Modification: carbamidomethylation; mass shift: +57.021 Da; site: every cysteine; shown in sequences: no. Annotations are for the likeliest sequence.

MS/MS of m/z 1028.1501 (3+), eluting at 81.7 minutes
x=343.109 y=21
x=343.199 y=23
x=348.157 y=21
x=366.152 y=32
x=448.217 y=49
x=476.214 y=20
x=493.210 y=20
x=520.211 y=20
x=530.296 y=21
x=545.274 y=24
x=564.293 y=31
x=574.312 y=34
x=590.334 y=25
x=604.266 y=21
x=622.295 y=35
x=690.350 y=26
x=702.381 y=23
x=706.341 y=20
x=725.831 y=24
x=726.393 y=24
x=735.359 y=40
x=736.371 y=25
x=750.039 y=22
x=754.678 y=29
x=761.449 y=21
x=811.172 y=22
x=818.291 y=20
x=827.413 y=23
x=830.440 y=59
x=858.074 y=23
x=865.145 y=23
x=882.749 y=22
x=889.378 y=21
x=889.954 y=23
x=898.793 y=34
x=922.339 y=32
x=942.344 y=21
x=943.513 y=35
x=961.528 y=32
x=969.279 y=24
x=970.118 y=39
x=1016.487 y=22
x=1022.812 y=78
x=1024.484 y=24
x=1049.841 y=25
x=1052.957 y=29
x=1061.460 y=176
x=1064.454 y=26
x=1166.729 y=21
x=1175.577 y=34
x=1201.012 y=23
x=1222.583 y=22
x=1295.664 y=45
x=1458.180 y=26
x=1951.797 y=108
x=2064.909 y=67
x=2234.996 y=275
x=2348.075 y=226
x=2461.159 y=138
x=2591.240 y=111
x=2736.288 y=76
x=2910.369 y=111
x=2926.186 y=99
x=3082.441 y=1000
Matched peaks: y15++ = 889.378; y17 +SS = 1951.797; y18 +L = 2064.909; y19++ +G = 1061.460; y20 +L = 2234.996; y21 +L = 2348.075; y22 +L = 2461.159; y24 +FQ = 2736.288; y26 +SS = 2910.369; b6 = 622.295; b7 +L = 735.359; b9 +LL = 961.528; y19-NH3++ = 1052.957; y22-NH3++ = 1222.583; b5-H2O = 476.214; b6-H2O = 604.266; b8-H2O = 830.440; b9-H2O = 943.513; precursor = 3082.441
Likeliest peptide: TASSFQLLLGLSSDTDREDCVSLMDGHK - 0.90
PTMs: only the fixed ones; Chemical formula: C128H208N36O48S2; From protein: Angiotensinogen (agt, A0A8D0DFR4); Location: 134-161; Precursor neutral mass: 3081.428 Da

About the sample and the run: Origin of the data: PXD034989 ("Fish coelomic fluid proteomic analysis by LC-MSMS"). Protease used: trypsin. Instrument used: timsTOF Pro.